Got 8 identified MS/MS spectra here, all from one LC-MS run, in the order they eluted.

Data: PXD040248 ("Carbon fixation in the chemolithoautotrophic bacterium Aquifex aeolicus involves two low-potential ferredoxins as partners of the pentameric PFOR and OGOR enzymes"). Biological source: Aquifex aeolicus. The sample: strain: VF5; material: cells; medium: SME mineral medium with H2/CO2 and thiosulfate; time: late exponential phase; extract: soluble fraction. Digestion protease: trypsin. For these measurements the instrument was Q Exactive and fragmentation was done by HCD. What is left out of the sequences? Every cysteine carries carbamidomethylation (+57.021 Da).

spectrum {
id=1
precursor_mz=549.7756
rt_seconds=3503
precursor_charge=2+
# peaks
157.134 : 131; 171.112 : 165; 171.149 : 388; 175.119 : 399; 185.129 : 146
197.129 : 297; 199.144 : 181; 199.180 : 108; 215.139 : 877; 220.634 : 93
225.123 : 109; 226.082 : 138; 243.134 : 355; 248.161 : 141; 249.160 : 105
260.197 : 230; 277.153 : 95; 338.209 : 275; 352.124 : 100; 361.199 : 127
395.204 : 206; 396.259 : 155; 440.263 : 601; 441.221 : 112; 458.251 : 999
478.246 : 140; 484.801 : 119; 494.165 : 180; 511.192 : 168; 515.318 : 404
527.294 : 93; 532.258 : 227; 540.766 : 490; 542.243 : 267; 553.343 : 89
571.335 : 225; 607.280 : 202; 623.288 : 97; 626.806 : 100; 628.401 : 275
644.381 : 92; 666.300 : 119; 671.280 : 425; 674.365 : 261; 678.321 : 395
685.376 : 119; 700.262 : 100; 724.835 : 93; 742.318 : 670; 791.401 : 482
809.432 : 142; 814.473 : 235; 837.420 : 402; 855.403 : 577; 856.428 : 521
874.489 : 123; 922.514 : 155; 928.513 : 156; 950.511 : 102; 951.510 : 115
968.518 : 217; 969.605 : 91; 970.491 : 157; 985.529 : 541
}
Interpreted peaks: y1 at 175.119 | y2 at 361.199 | y3 at 458.251 | y4 at 571.335 | y5 at 685.376 | y8 at 970.491 | y3-NH3 at 441.221 | b2-NH3 at 226.082 | b5-NH3 at 511.192 | b6-H2O at 623.288 | parent-H2O^2+ at 540.766
Peptide call: QNGNNLPWR
Confidence: confident, 99%
Other contenders: none
Probable second peptide in the scan: IGNGEIGPITK, 2+, precursor 549.81. Ions: b2 at 171.112 | y2 at 248.161 | y5 at 515.318 | y6 at 628.401 | y9 at 928.513 | y10 at 985.529

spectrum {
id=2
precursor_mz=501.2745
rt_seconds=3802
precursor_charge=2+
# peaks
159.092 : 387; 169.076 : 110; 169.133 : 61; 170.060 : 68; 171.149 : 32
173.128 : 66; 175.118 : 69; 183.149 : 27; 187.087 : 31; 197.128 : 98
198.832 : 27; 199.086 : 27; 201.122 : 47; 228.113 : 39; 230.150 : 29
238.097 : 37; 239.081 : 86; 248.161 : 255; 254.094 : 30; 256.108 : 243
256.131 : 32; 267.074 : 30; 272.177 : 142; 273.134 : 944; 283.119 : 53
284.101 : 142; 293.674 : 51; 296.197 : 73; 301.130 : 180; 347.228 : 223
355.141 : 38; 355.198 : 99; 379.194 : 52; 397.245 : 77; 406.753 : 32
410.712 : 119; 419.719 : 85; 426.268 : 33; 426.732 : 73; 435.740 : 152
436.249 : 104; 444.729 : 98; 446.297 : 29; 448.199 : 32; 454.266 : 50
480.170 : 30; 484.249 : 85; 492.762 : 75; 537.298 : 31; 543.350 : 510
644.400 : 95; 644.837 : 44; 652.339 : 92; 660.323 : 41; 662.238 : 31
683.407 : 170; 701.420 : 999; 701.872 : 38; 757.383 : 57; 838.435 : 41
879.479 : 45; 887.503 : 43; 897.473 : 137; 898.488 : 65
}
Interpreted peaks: y2 at 248.161 | y3 at 347.228 | y4 at 446.297 | y5 at 543.350 | y5^2+ at 272.177 | y6 at 644.400 | y7 at 701.420 | y8 at 887.503 | b2 at 301.130 | y2-H2O at 230.150 | y7-H2O at 683.407 | y8-NH3^2+ at 435.740 | b2-H2O at 283.119 | b2-NH3 at 284.101 | a2 at 273.134 | parent-NH3^2+ at 492.762 | internal-PV-CO at 169.133 | internal-VT-CO at 173.128 | internal-PV at 197.128 | internal-VT at 201.122 | internal-GTP at 256.131 | internal-PVV at 296.197 | internal-GTPV at 355.198 | internal-TPVV at 397.245 | Imm-W at 159.092
Peptide call: NWGTPVVTK
Confidence: confident, 99%
Other contenders: none

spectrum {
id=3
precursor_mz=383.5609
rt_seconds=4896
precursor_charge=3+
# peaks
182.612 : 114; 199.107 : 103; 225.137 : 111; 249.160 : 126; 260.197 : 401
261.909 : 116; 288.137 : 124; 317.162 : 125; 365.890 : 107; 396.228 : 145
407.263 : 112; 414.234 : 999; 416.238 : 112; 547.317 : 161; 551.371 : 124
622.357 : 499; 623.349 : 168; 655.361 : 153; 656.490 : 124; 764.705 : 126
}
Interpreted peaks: y2 at 260.197 | y3 at 407.263 | y6 at 622.357 | b4 at 414.234 | y5-H2O at 547.317 | b4-H2O at 396.228 | b4-NH3^2+ at 199.107 | b7-H2O at 623.349
Peptide call: KGIDIGGTFIK
Confidence: fairly confident, 90%
Other contenders: none

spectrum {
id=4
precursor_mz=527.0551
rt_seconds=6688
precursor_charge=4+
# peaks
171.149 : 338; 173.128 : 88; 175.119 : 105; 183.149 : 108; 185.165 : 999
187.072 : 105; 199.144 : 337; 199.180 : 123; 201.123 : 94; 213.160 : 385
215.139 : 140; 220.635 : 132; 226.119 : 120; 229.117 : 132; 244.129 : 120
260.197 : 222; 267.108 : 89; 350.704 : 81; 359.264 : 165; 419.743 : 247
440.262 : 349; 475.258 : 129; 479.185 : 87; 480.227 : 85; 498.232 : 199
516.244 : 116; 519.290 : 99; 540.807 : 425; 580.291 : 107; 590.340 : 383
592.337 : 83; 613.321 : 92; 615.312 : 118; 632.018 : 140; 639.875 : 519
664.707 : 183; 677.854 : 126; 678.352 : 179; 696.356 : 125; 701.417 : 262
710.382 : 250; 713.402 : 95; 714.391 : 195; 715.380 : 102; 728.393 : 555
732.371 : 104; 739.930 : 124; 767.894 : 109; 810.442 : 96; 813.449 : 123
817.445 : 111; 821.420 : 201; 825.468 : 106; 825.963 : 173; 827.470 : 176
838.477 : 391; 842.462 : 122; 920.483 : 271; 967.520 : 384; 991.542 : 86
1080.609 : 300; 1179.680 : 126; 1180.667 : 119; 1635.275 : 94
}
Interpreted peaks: y2 at 260.197 | y3 at 359.264 | y6 at 701.417 | y7 at 838.477 | y7^2+ at 419.743 | y8 at 967.520 | y9 at 1080.609 | y9^2+ at 540.807 | y10 at 1179.680 | y10^2+ at 590.340 | y11^2+ at 639.875 | y13^2+ at 739.930 | y15^2+ at 825.468 | y18^3+ at 664.707 | b2 at 213.160 | b7 at 728.393 | b8 at 827.470 | y8-H2O^2+ at 475.258 | b7-H2O at 710.382 | b8-NH3 at 810.442 | a2 at 185.165 | internal-VV-CO at 171.149 | internal-TV-CO at 173.128 | internal-VV at 199.144 | internal-TV at 201.123 | internal-LD at 229.117 | internal-DK at 244.129 | internal-EH at 267.108 | y15^2+ iso1 at 825.963
Peptide call: LVDKGNTVVVIEHNLDVIK
Confidence: confident, 99%
Other contenders: none

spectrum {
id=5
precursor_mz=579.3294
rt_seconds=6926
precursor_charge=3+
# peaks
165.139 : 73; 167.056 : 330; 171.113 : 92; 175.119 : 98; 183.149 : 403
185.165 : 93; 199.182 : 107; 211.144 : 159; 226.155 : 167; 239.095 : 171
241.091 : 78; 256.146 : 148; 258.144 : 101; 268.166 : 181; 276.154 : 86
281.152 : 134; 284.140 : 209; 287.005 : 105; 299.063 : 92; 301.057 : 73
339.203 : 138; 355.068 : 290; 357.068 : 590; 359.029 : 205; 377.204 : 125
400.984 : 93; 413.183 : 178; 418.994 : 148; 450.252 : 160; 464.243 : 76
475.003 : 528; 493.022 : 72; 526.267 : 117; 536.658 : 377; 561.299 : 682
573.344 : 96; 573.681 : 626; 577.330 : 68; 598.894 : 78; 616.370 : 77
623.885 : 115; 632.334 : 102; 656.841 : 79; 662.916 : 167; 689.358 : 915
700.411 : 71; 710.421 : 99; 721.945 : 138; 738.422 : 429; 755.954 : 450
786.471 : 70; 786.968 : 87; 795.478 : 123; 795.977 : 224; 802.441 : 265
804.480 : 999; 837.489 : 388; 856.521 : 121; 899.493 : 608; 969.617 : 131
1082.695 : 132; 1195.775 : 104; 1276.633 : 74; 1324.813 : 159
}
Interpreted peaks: y1 at 175.119 | y4 at 464.243 | y5 at 561.299 | y5^2+ at 281.152 | y6 at 632.334 | y7 at 689.358 | y8 at 802.441 | y9 at 899.493 | y9^2+ at 450.252 | b6 at 738.422 | b7 at 837.489 | b5-H2O at 573.344 | a6 at 710.421 | internal-PLG at 268.166 | internal-PLGA at 339.203
Peptide call: KYVLSFVPLGAPTSTR
Confidence: confident, 99%
Other contenders: none
Probable second peptide in the scan: KPWEIIIRPIITEK, 3+, precursor 579.35. Ions: b2 at 226.155 | y2 at 276.154 | y3 at 377.204 | y7 at 856.521 | y9 at 1082.695 | y10 at 1195.775 | y11 at 1324.813

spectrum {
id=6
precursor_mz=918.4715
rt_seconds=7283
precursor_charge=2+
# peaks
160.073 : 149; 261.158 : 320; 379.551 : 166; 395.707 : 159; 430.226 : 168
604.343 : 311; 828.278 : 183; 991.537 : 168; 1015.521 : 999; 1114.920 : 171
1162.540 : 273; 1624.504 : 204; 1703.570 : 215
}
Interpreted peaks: y2 at 261.158 | y5 at 604.343 | y9 at 1015.521 | y10 at 1162.540
Peptide call: VLFNSIM[+15.9949]PEGQPFVNK
Confidence: fairly confident, 90%
Other contenders: none

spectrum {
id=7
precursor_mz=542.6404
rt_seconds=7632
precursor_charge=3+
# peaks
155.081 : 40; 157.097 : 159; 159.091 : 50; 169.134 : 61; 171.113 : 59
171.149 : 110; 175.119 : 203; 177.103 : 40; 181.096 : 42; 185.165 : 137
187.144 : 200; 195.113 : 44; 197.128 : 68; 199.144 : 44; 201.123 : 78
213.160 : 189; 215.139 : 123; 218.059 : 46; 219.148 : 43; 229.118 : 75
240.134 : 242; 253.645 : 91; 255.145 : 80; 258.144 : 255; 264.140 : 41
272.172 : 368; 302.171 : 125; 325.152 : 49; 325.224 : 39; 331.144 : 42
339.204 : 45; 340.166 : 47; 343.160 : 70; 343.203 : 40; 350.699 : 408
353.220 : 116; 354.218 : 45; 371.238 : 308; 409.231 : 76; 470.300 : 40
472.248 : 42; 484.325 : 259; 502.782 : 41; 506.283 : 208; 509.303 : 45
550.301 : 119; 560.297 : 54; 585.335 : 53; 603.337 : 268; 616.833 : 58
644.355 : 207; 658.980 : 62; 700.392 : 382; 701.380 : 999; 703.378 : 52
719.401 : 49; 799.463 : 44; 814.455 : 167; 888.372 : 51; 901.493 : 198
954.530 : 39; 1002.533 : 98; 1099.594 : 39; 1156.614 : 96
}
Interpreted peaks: y1 at 175.119 | y2 at 272.172 | y3 at 371.238 | y4 at 484.325 | y5 at 644.355 | y6 at 701.380 | y7 at 814.455 | y8 at 901.493 | y9 at 1002.533 | y10 at 1099.594 | y10^2+ at 550.301 | y11 at 1156.614 | b2 at 157.097 | b3 at 258.144 | b5 at 470.300 | y2-NH3 at 255.145 | y3-NH3 at 354.218 | b3-H2O at 240.134 | b4-H2O at 353.220 | b6-H2O at 509.303 | internal-GP at 155.081 | internal-VP-CO at 169.134 | internal-LG at 171.113 | internal-IV-CO at 185.165 | internal-TI-CO at 187.144 | internal-VP at 197.128 | internal-VT at 201.123 | internal-IV at 213.160 | internal-TI at 215.139 | internal-GC at 218.059 | internal-TSL at 302.171 | internal-LGC at 331.144
Peptide call: GVTIVGPTSLGCIVPR
Confidence: confident, 99%
Other contenders: none
Probable second peptide in the scan: VENFEEGTFVLVVPPPPHR, 4+, precursor 541.54. Ions: b2 at 229.118 | b3 at 343.160 | y3 at 409.231 | y4 at 506.283 | y5 at 603.337 | y6 at 700.392 | y7 at 799.463

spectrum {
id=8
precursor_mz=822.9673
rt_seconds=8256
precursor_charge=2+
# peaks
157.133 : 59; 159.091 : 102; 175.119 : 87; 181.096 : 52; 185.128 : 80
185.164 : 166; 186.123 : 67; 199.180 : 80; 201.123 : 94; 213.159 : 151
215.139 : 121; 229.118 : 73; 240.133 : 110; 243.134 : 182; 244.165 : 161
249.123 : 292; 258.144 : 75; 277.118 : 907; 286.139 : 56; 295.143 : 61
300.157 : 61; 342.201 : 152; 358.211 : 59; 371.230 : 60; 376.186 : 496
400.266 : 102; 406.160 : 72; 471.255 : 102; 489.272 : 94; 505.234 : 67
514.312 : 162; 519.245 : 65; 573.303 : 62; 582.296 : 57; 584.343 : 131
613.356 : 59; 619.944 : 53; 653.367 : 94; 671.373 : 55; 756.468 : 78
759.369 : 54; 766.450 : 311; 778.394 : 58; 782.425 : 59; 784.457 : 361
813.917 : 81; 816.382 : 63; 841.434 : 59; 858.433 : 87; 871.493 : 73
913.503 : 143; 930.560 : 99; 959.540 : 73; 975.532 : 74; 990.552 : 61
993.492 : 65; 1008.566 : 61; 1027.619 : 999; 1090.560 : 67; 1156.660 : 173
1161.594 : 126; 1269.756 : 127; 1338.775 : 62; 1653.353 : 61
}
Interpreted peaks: y2 at 244.165 | y8 at 930.560 | y9 at 1027.619 | y9^2+ at 514.312 | y10 at 1156.660 | b2 at 277.118 | b3 at 376.186 | b4 at 489.272 | b4-H2O at 471.255 | a2 at 249.123 | internal-VL-CO at 185.164 | internal-LS at 201.123 | internal-VL at 213.159 | internal-LE-CO at 215.139 | internal-EV at 229.118 | internal-LE at 243.134 | internal-EVL at 342.201 | internal-PPYLL at 584.343 | internal-PPYLLS at 671.373
Peptide call: FEVLEPPYLLSIPK
Confidence: fairly confident, 90%
Other contenders: none